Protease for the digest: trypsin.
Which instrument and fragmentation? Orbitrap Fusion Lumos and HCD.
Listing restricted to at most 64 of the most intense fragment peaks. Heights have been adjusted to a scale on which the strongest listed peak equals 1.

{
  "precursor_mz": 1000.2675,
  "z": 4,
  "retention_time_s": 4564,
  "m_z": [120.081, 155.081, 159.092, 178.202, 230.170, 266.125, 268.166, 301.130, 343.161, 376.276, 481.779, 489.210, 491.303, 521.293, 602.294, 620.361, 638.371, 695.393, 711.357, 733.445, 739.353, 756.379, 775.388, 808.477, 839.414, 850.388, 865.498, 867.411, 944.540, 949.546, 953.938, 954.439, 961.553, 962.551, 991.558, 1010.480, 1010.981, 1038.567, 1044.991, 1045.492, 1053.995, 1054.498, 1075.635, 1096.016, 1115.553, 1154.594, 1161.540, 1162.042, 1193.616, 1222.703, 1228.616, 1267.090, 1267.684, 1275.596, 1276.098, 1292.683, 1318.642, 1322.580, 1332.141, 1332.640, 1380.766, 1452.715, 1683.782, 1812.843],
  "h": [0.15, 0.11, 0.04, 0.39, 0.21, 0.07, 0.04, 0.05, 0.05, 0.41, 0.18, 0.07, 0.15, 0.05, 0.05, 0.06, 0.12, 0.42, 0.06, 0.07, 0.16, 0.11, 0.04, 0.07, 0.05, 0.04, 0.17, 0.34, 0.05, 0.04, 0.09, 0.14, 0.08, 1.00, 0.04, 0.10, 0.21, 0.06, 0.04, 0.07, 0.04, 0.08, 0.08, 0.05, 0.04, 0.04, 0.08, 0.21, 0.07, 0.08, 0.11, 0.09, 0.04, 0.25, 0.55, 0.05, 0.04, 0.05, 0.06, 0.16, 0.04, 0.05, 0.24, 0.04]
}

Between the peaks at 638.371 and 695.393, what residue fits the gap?
The peaks are 57.022 apart, matching glycine (G) with residue mass 57.021.

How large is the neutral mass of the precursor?
A neutral mass of 3997.041 Da follows from (m/z − 1.00728) × 4.

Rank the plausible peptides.
1. TSWNIHQPGEGDVREEALSTGGLDLIFLPGLGFDK[+229.1629] (confident)

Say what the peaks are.
962.55 [y7], 1276.10 [b24^2 iso1], 695.39 [y4], 376.28 [y1], 867.41 [b7], 1275.60 [b24^2], 1010.98 [b18^2 iso1], 230.17 [tag ion], 481.78 [y7^2], 865.50 [y6], 1332.64 [b25^2 iso1], 739.35 [b6], 491.30 [y2], 120.08 [imm F], 954.44 [b17^2 iso1], 638.37 [y3], 155.08 [internal PG], 1010.48 [b18^2], 953.94 [b17^2], 1267.09 [b24-NH3^2], 1222.70 [y9], 1054.50 [b19^2 iso1], 1075.64 [y8], 1161.54 [b22^2], 808.48 [y5], 489.21 [b4], 1045.49 [b19-NH3^2], 266.13 [internal HQ], 711.36 [a6], 620.36 [y3-H2O], 1332.14 [b25^2], 1096.02 [b20-NH3^2], 944.54 [y7-H2O], 602.29 [b5], 839.41 [a7], 1322.58 [b12], 301.13 [internal WN], 343.16 [internal GGLD], 268.17 [internal LPG], 159.09 [imm W], 1054.00 [b19^2], 1044.99 [b19-H2O^2], 850.39 [b7-NH3]